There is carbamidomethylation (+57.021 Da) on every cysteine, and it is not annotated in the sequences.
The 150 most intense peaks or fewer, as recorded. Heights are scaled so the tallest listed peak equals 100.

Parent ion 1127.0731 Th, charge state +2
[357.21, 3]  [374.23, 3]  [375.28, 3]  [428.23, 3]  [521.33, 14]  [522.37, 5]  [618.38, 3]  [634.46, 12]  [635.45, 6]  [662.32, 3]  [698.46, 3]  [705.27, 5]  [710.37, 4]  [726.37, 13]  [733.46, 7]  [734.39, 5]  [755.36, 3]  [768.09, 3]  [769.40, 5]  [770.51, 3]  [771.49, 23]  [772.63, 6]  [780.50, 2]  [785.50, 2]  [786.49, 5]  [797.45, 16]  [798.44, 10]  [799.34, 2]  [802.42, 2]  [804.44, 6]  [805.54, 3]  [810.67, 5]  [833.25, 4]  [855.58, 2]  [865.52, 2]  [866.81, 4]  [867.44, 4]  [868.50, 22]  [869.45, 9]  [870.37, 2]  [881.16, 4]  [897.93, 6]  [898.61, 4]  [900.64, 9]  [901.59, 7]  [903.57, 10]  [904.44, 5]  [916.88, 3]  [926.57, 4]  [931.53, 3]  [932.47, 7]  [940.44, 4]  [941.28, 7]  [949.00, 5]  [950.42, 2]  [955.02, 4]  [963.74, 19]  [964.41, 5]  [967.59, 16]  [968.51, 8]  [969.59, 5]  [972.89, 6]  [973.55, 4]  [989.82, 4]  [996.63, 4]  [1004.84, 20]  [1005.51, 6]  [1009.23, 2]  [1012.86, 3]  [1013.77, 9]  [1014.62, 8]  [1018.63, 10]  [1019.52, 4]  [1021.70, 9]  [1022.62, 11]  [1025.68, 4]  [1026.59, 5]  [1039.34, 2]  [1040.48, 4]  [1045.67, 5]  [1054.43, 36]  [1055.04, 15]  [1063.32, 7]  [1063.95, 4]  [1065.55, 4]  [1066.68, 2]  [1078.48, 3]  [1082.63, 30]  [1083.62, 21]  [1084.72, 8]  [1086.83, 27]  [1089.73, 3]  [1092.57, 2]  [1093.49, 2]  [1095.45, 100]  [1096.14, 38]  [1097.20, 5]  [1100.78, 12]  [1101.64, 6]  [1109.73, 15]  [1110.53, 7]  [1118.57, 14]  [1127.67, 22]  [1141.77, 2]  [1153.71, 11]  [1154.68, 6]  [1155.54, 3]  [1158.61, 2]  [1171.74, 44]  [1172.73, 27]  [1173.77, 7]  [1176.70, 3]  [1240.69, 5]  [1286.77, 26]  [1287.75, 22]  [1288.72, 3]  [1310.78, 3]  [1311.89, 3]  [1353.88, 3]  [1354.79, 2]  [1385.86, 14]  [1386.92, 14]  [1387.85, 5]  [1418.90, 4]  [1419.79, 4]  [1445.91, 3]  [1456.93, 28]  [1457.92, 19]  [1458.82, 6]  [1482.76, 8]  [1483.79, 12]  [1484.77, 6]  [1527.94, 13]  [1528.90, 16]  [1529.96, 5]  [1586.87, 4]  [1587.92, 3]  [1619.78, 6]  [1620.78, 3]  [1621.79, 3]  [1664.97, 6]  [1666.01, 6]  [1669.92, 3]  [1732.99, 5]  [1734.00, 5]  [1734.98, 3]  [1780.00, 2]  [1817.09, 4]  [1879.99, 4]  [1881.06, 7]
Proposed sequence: IVDM[+15.9949]NHAAVDASLEHLFQVK (near certain, 99%)
Modified residues: oxidation on M4 | Monoisotopic mass: 2252.1260 Da | Explained intensity: 49% | Precursor neutral mass: 2252.132 Da | Residues the ladder does not order: I1-D3, M4-N5
Peak assignments: y3 at 374.23, y4 at 521.33, y4 13C at 522.37, y5 at 634.46, y5 13C at 635.45, a6 at 698.46, b6 at 726.37, a7 at 769.40, y6 at 771.49, y6 13C at 772.63, b7-NH3 at 780.50, b7 at 797.45, b7 13C at 798.44, b8 at 868.50, b8 13C at 869.45, y7 at 900.64, y7 13C at 901.59, y17 2+ at 963.74, b9 at 967.59, b9 13C at 968.51, y8-NH3 at 996.63, b18 2+ at 1004.84, y8 at 1013.77, b19 2+ at 1054.43, b10-NH3 at 1065.55, b10-NH3 13C at 1066.68, b10 at 1082.63, b10 13C at 1083.62, y9 at 1100.78, y9 13C at 1101.64, b11 or y10-H2O at 1153.71, y10 at 1171.74, y10 13C at 1172.73, b12 at 1240.69, y11 at 1286.77, y11 13C at 1287.75, y12 at 1385.86, y12 13C at 1386.92, y13 at 1456.93, y13 13C at 1457.92, b14 at 1482.76, y14 at 1527.94, b15 at 1619.78, b15 13C at 1620.78, y15 at 1664.97, y15 13C at 1666.01, b16 at 1732.99, b16 13C at 1734.00, b17 at 1879.99

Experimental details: The sample was prepared from Cutibacterium granulosum DSM 20700. The protease here was trypsin. Mass spectrometer: Orbitrap Fusion Lumos. Fragmentation method: CID. Fragment tolerance: 0.5 m/z.